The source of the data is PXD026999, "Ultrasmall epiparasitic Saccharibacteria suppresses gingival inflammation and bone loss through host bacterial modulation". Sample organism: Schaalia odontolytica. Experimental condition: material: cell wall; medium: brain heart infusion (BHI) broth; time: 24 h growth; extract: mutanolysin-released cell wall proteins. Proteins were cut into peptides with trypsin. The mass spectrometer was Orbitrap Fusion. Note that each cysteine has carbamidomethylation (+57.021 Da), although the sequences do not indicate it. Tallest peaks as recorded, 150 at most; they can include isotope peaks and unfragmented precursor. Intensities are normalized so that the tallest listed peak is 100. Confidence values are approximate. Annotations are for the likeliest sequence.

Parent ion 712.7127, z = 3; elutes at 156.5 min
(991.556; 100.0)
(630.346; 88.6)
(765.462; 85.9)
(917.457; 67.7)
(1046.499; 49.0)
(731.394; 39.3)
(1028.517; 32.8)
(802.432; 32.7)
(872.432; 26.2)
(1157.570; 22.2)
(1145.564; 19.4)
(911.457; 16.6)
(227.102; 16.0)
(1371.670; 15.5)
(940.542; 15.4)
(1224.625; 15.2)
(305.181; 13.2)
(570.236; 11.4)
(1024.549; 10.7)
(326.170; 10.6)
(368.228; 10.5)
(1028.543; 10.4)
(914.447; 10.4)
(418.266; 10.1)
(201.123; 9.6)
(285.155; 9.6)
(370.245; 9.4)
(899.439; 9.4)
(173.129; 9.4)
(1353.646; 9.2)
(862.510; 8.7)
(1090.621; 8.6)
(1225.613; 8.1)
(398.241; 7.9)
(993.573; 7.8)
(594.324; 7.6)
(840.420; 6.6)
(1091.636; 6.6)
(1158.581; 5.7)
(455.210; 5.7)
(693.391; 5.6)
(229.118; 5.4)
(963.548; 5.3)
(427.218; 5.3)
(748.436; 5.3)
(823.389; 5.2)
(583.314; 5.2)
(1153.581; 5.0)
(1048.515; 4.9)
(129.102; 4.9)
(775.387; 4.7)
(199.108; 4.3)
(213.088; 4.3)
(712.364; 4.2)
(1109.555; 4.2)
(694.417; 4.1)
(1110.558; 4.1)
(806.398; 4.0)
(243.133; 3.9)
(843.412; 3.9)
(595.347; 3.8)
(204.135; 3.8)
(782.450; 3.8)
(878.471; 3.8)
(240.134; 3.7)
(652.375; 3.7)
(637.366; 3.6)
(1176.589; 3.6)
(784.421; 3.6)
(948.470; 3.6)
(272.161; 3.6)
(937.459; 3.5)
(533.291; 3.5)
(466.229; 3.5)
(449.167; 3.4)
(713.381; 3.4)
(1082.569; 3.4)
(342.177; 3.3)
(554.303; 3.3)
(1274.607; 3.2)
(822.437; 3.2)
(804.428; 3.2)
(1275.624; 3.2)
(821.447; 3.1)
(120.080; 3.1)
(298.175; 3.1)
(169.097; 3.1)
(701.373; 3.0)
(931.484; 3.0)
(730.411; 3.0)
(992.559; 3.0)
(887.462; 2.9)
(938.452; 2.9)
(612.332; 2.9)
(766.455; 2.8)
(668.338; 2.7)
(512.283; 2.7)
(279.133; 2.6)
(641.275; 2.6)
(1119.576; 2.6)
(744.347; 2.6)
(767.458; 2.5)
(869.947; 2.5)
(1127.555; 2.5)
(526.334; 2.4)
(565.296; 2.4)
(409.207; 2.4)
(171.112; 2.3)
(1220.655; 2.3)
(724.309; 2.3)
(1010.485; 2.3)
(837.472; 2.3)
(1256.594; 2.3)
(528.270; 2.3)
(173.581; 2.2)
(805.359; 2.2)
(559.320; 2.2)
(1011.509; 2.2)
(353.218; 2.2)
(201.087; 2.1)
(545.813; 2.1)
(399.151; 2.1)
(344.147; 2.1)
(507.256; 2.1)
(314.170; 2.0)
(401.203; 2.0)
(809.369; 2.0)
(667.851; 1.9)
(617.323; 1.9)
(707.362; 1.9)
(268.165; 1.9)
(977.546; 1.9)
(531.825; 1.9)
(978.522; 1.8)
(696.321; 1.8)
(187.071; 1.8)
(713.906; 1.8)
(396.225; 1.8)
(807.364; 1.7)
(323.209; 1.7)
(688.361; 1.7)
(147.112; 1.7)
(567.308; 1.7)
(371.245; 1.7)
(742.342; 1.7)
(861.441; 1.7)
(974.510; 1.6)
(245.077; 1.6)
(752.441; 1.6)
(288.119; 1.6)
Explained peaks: y1-H2O 129.102 | y1 147.112 | int(PA) 169.097 | b2 171.112 | int(DA) 187.071 | int(TP) 199.108 | y4-NH3^2+ 201.123 | y2 204.135 | int(PD) 213.088 | int(PE) 227.102 | int(EV) 229.118 | int(PAA) 240.134 | int(ED) 245.077 | int(ITG) 272.161 | b3 285.155 | int(DAT) 288.119 | y3 305.181 | int(PEV) 326.170 | int(VED) 344.147 | int(KPAA) 368.228 | a4 370.245 | a4 isotope 371.245 | b4 398.241 | y4 418.266 | int(TPDI) 427.218 | int(PEVE) 455.210 | int(PAAPE) 466.229 | b5 526.334 | y5 533.291 | b11^2+ 545.813 | int(PAAPEV) 565.296 | int(PEVED) 570.236 | y6-H2O 612.332 | y6 630.346 | int(PEVEDA) 641.275 | b13^2+ 667.851 | b7 694.417 | y7 731.394 | b8-NH3 748.436 | b8 765.462 | y8-H2O 784.421 | y8 802.432 | y17-NH3^2+ 861.441 | b9 862.510 | y17^2+ 869.947 | y9-H2O 899.439 | y9 917.457 | y19-H2O^2+ 974.510 | b10 991.556 | b10 isotope 992.559 | y10 1046.499 | b11 1090.621 | y11-H2O 1127.555 | y11 1145.564 | y12-H2O 1256.594 | y12 1274.607 | y13-H2O 1353.646 | y13 1371.670
Best candidate: LGNIKPAAPEVEDATPDITGK
Conf.: secure
Runners-up: none close
Elemental formula: C93H154N24O33 | Error: +2.5 ppm | Explained intensity: 63% | Backbone bonds with an ion: 18 of 20 | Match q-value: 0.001 | Organism: Schaalia odontolytica | Precursor neutral mass: 2135.116 Da